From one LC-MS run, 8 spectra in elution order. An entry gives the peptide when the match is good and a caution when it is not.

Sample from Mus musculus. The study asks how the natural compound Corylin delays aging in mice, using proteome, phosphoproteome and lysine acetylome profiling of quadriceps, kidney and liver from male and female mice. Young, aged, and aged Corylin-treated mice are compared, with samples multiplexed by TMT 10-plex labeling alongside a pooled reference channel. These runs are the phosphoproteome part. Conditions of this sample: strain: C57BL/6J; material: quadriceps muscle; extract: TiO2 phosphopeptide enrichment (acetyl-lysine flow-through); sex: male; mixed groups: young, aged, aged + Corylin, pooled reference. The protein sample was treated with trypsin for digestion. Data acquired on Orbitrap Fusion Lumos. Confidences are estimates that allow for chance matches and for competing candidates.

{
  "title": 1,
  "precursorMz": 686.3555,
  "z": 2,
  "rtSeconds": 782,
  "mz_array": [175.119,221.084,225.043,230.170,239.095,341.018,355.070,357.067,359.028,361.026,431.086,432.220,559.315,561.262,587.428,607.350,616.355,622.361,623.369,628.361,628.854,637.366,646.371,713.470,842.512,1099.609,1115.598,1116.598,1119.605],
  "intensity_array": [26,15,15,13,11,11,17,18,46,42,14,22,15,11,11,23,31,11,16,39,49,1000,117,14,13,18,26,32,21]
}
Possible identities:
1. (tmt)-K(tmt)GS(ph)EGAER	confident
PTMs: a TMT 6/10/11-plex tag on the N-terminus, a TMT 6/10/11-plex tag on K1 and phosphorylation on S3; Molecular formula: C48[13C]8H97N14[15N]2O21P; Monoisotopic mass: 1370.6961 Da; Cleavages seen: 4 of 7; Species: Mus musculus; Measured neutral mass: 1370.696 Da; Order taken from the database: G2-S3, G5-E7
Annotation: 637.366 precursor-H3PO4^2 | 175.119 y1 | 432.220 y4 | 1099.609 b7-H3PO4 | 713.470 b3-H3PO4 | 230.170 cleaved tag | 842.512 b4-H3PO4 | 561.262 y5 | 587.428 b1

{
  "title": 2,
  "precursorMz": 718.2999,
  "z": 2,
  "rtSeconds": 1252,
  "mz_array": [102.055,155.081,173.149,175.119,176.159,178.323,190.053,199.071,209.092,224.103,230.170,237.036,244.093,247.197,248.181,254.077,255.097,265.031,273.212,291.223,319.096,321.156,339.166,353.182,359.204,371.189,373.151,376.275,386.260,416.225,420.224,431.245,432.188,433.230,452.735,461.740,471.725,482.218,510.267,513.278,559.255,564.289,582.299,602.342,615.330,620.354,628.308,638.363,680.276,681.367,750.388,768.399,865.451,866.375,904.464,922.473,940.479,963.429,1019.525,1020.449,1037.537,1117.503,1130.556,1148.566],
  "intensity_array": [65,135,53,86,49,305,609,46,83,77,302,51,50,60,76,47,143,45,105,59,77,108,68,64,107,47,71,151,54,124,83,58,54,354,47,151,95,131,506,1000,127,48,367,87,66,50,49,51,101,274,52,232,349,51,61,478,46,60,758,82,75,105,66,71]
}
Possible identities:
1. (ac)-M(ox)EPGPSVS(ph)PGPSR	confident
PTMs: acetylation on the N-terminus, oxidation on M1 and phosphorylation on S8; Molecular formula: C56H91N16O24PS; Monoisotopic mass: 1434.5850 Da; Cleavages seen: 10 of 12; Species: Mus musculus; Measured neutral mass: 1434.585 Da; Order taken from the database: S6-V7, P11-S12
Annotation: 513.278 y5 | 1019.525 y11-H3PO4 | 190.053 b1 | 510.267 y11-H3PO4^2 | 922.473 y10-H3PO4 | 582.299 y6-H3PO4 | 433.230 y9-H3PO4^2 | 865.451 y9-H3PO4 | 681.367 y7-H3PO4 | 768.399 y8-H3PO4 | 461.740 y10-H3PO4^2 | 255.097 b2-CH4SO | 155.081 int PG | 482.218 y9^2 | 559.255 y11^2 | 416.225 y4 | 359.204 y3 | 1117.503 y11 | 680.276 y6 | 175.119 y1 | 1020.449 y10 | 319.096 b2 | 1148.566 y12-H3PO4 | 339.166 int PGPS | 102.055 imm(E) | 963.429 y9 | 866.375 y8

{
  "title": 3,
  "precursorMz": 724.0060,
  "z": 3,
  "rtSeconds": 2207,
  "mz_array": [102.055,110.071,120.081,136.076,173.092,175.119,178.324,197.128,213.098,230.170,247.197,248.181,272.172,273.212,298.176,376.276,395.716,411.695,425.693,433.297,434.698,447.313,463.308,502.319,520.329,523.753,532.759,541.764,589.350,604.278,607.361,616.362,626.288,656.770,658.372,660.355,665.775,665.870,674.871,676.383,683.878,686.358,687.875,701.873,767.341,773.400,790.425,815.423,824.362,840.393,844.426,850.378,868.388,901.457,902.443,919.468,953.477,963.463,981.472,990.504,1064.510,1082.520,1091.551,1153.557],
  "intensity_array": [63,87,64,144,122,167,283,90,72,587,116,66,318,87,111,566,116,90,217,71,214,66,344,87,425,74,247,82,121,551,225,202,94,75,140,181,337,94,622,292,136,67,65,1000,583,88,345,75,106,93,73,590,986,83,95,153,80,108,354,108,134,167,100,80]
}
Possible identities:
1. (tmt)-DSGDYTITAENS(ph)SGSK(tmt)	fairly confident
2. (tmt)-DSGDYTITAENSS(ph)GSK(tmt)	doubtful
PTMs: a TMT 6/10/11-plex tag on the N-terminus, phosphorylation on S12 and a TMT 6/10/11-plex tag on K16; Molecular formula: C81[13C]8H143N20[15N]2O38P; Monoisotopic mass: 2168.9880 Da; Cleavages seen: 10 of 15; Species: Mus musculus; Measured neutral mass: 2168.996 Da; Order taken from the database: D1-D4, E10-S12
Annotation under the best match: 868.388 b6 | 850.378 b6-H2O | 230.170 cleaved tag | 767.341 b5 | 376.276 y1 | 604.278 b4 | 520.329 y3 | 981.472 b7 | 790.425 y6-H3PO4 | 463.308 y2 | 676.383 y5-H3PO4 | 607.361 y4 | 1082.520 b8 | 919.468 y7-H3PO4 | 136.076 imm(Y) | 1064.510 b8-H2O | 173.092 int TA | 589.350 y4-H2O | 395.716 y6-H3PO4^2 | 990.504 y8-H3PO4 | 963.463 b7-H2O | 1091.551 y9-H3PO4 | 840.393 a6 | 502.319 y3-H2O | 953.477 a7 | 1153.557 b9 | 102.055 imm(E)

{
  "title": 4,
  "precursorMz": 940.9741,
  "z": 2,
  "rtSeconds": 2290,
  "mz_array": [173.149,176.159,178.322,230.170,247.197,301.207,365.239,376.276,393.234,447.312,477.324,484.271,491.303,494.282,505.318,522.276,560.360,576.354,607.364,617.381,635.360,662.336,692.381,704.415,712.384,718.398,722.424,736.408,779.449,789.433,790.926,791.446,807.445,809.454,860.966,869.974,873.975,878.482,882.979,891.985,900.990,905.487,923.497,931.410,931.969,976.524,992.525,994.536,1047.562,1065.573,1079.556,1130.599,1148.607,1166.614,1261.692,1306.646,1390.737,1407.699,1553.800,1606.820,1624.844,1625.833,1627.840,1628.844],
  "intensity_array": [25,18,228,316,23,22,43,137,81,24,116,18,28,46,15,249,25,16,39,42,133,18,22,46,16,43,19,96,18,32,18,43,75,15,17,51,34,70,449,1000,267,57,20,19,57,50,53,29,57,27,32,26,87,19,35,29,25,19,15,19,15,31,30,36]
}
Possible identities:
1. (tmt)-YEITAANSSGT(ph)TK(tmt)	leaning
2. (tmt)-YEITAANSS(ph)GTTK(tmt)	doubtful
Species: Mus musculus; Measured neutral mass: 1879.934 Da
Annotation under the best match: 891.985 precursor-H3PO4^2 | 230.170 cleaved tag | 522.276 b2 | 376.276 y1 | 635.360 b3 | 477.324 y2 | 736.408 b4 | 1148.607 y10-H3PO4 | 393.234 b1 | 807.445 b5 | 878.482 b6 | 1047.562 y9-H3PO4 | 931.969 precursor-H2O^2 | 905.487 y7-H3PO4 | 992.525 b7 | 976.524 y8-H3PO4 | 704.415 y5-H3PO4 | 494.282 a2 | 718.398 b4-H2O | 791.446 y6-H3PO4 | 365.239 a1 | 617.381 y4-H3PO4 | 607.364 a3 | 1261.692 y11-H3PO4 | 1079.556 b8 | 789.433 b5-H2O | 1306.646 b11-H3PO4 | 1390.737 y12-H3PO4 | 560.360 y3-H3PO4 | 1407.699 b12-H3PO4 | 779.449 a5

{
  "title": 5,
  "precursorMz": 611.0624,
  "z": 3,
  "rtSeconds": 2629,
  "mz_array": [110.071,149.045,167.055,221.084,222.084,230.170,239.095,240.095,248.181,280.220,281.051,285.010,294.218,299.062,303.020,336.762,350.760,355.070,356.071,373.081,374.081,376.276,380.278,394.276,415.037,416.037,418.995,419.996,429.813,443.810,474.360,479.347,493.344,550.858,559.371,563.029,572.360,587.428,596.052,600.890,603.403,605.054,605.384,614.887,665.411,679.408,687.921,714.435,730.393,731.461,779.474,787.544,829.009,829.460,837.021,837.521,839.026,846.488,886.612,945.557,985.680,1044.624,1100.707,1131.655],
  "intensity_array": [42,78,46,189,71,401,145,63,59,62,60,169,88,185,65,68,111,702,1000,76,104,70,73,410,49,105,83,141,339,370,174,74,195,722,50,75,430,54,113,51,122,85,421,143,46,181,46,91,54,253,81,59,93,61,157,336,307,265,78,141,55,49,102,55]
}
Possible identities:
1. (tmt)-K(tmt)LSIDVGGAK(tmt)R	fairly confident
PTMs: a TMT 6/10/11-plex tag on the N-terminus, a TMT 6/10/11-plex tag on K1 and a TMT 6/10/11-plex tag on K10; Molecular formula: C73[13C]12H150N19[15N]3O21; Monoisotopic mass: 1830.1660 Da; Cleavages seen: 4 of 10; Species: Mus musculus; Measured neutral mass: 1830.165 Da; Order taken from the database: I4-G8, A9-R11
Annotation: 605.384 precursor-NH3^3 | 394.276 b3^2 | 230.170 cleaved tag | 614.887 b8^2 | 350.760 b2^2 | 294.218 b1^2 | 605.054 precursor-H2O^3 | 787.544 b3 | 587.428 b1

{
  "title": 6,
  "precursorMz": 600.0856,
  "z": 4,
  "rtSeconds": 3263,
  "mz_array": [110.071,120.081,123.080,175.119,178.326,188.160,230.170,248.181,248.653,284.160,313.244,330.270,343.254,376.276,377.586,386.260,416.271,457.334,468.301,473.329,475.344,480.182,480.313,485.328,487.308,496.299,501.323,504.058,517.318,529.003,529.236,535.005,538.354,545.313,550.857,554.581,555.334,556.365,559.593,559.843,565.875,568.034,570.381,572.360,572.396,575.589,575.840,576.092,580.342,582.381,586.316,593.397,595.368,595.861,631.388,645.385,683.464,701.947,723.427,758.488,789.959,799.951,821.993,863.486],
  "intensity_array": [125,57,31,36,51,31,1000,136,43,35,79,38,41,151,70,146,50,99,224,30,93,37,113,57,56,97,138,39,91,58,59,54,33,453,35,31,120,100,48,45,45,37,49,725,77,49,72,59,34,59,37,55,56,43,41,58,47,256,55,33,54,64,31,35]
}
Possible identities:
1. (tmt)-IHLPK(tmt)T(ph)LEGM(ox)GAVHALR	fairly confident
PTMs: a TMT 6/10/11-plex tag on the N-terminus, a TMT 6/10/11-plex tag on K5, phosphorylation on T6 and oxidation on M10; Molecular formula: C98[13C]8H180N27[15N]2O29PS; Monoisotopic mass: 2396.3169 Da; Cleavages seen: 7 of 16; Species: Mus musculus; Measured neutral mass: 2396.313 Da; Order taken from the database: P4-M10, G11-A12, H14-L16
Annotation: 230.170 cleaved tag | 110.071 imm(H) | 480.313 b2 | 496.299 y4 | 575.840 precursor-H3PO4^4+i | 576.092 precursor-H3PO4^4+2i | 595.368 y5 | 723.427 y7 | 593.397 b3 | 575.589 precursor-H3PO4^4 | 565.875 b6-H3PO4^2 | 248.653 y4^2 | 343.254 b1 | 175.119 y1 | 863.486 y9-CH4SO

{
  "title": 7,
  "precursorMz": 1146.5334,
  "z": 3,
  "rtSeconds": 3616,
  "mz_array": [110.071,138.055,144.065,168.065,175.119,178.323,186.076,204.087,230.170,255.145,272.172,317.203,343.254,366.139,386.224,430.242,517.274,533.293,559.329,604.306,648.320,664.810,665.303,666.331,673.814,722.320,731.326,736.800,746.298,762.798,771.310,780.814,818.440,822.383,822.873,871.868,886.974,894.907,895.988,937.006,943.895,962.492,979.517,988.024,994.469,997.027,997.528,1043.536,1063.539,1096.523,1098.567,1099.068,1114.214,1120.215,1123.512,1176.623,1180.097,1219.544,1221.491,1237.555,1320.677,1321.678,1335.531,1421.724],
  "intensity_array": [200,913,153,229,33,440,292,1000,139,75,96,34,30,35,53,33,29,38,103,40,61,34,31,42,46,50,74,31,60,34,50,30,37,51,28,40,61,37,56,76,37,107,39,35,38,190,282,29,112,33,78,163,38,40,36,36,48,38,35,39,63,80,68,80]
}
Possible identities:
1. (tmt)-SS(ph)FDSSTAENHSLSGSLTGSLTGSTLSSASPR	leaning
2. (tmt)-S(ph)SFDSSTAENHSLSGSLTGSLTGSTLSSASPR	doubtful
Species: Mus musculus; Measured neutral mass: 3436.578 Da
Annotation under the best match: 110.071 imm(H) | 230.170 cleaved tag | 1063.539 y11 | 962.492 y10 | 272.172 y2 | 1321.678 y14+i | 1421.724 y15 | 255.145 y2-NH3 | 731.326 b12-H3PO4^2 | 1335.531 b10 | 1320.677 y14 | 648.320 b4-H3PO4 | 746.298 b4 | 386.224 b2-H3PO4 | 822.383 b6-H3PO4 | 771.310 b12-H2O^2 | 871.868 b14-NH3^2 | 604.306 y6 | 1237.555 b10-H3PO4 | 533.293 b3-H3PO4 | 994.469 b8-H3PO4 | 943.895 b16-NH3^2 | 818.440 y8 | 1176.623 y12 | 1123.512 b9-H3PO4 | 1221.491 b9 | 317.203 b1 | 430.242 y4 | 175.119 y1 | 736.800 b11^2 | 517.274 y5

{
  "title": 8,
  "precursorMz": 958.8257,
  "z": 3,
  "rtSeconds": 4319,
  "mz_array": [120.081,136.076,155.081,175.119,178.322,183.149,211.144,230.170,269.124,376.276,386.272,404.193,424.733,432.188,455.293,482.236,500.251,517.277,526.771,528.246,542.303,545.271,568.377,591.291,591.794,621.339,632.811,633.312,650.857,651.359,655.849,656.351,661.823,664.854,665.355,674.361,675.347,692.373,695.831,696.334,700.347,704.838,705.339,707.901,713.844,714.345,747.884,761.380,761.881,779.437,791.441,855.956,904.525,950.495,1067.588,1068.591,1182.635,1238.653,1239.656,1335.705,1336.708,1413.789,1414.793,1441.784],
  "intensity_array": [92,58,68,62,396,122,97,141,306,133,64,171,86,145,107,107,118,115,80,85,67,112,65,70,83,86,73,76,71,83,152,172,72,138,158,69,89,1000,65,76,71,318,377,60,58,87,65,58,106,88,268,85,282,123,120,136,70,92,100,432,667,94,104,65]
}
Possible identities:
1. (tmt)-RS(ph)LLSGEETGSLPGNYLVPIYSGR	fairly confident
2. (tmt)-RSLLS(ph)GEETGSLPGNYLVPIYSGR	doubtful
PTMs: a TMT 6/10/11-plex tag on the N-terminus and phosphorylation on S2; Molecular formula: C121[13C]4H202N32[15N]O42P; Monoisotopic mass: 2873.4527 Da; Cleavages seen: 13 of 23; Species: Mus musculus; Measured neutral mass: 2873.455 Da; Order taken from the database: S2-L4, S5-E7, T9-S11, G14-N15, P19-I20, Y21-G23
Annotation under the best match: 692.373 y6 | 1336.708 y12+i | 1335.705 y12 | 705.339 b11-H2O^2+i | 704.838 b11-H2O^2 | 269.124 int PGN | 904.525 y8 | 791.441 y7 | 665.355 b11-H3PO4^2+i | 432.188 int PGNY | 230.170 cleaved tag | 664.854 b11-H3PO4^2 | 1068.591 y9+i | 183.149 int LP-CO | 1067.588 y9 | 545.271 int PGNYL | 482.236 y4 | 455.293 b2-H3PO4 | 761.881 b12-H2O^2+i | 1239.656 y11+i | 211.144 int LP | 1238.653 y11 | 675.347 y6-NH3 | 779.437 b4 | 714.345 b11^2+i | 621.339 b10-H3PO4^2 | 424.733 b5-H2O^2 | 591.794 b8^2+i | 526.771 b7^2 | 633.312 b9-H2O^2+i | 632.811 b9-H2O^2 | 591.291 b8^2 | 674.361 y6-H2O | 155.081 int PG | 542.303 b8-H3PO4^2 | 1441.784 b12-H3PO4 | 568.377 b3-H3PO4 | 386.272 b1 | 175.119 y1 | 761.380 b12-H2O^2 | 713.844 b11^2 | 136.076 imm(Y)